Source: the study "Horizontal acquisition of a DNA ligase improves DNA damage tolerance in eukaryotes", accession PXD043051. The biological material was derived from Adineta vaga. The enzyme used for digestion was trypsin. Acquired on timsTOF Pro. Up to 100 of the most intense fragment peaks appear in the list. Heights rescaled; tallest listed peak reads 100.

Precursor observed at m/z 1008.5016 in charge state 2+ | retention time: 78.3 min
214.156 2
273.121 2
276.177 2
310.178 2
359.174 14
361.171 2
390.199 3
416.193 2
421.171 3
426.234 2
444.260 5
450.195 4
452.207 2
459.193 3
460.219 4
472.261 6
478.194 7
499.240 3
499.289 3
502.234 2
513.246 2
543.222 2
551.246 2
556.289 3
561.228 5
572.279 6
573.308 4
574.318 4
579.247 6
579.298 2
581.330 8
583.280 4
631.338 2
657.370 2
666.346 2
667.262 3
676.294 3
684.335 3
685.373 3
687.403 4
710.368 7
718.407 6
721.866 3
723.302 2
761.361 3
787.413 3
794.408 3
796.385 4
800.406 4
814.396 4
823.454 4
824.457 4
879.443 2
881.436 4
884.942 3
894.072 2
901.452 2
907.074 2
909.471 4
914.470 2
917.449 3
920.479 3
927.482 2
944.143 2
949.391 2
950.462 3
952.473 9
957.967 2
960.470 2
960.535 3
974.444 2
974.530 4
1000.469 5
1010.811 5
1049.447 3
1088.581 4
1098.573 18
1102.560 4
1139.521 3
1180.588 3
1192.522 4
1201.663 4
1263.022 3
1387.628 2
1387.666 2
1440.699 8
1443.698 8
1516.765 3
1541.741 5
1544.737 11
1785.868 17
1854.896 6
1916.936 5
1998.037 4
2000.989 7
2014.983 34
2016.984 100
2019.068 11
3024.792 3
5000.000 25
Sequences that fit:
1. VMQITGC[Carbamidomethyl]QFQLESSIFK	99%
Modified residues: carbamidomethylation on C7 | Molecular formula: C89H142N22O27S2 | Backbone bonds with an ion: 9 of 16 | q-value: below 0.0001 | Precursor neutral mass: 2014.989 Da | Stretches of unproven order: G6-Q8, F9-Q10, S13-K17
Marked peaks:
359.174: b3
444.260: a4
472.261: b4
556.289: b5-NH3
573.308: b5
581.330: y5
710.368: y6
823.454: y7
824.457: y7 iso1
884.942: y15-NH3++
950.462: y16-NH3++
1098.573: y9
1443.698: y12
1544.737: y13
1785.868: y15
1916.936: y16